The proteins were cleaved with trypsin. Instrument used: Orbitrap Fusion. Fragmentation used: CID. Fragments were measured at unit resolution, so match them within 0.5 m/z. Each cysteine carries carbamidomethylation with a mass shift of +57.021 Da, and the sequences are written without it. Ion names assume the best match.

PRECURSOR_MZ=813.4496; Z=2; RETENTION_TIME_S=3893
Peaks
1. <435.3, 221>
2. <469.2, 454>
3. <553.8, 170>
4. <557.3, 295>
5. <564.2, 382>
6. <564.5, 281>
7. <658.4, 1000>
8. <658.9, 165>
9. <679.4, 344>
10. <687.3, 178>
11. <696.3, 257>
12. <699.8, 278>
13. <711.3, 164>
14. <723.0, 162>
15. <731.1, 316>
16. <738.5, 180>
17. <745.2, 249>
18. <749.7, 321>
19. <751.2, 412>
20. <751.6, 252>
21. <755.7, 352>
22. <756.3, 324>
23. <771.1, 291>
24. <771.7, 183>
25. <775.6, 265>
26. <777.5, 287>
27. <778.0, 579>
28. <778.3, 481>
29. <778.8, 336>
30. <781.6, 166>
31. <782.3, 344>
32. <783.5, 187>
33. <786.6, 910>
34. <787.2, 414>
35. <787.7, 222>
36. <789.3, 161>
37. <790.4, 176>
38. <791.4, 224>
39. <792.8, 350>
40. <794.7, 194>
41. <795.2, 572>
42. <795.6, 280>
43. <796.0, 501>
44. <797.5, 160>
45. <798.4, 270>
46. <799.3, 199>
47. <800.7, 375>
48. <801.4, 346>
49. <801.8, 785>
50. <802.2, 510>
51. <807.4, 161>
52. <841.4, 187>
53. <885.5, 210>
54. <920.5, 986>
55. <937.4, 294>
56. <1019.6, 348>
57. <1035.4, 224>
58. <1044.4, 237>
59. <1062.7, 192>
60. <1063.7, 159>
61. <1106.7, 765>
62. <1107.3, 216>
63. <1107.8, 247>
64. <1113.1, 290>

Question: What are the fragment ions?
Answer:
920.5,y(7)
1106.7,y(9)
564.2,y(4)
1019.6,y(8)
801.4,b(8)-H2O
679.4,y(5)
435.3,y(3)
1062.7,b(10)
790.4,y(6)-NH3
553.8,y(9)++
807.4,y(6)
1063.7,b(10) isotope

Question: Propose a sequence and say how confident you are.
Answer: FSTALSVLKDEFLR
Confidence: very strong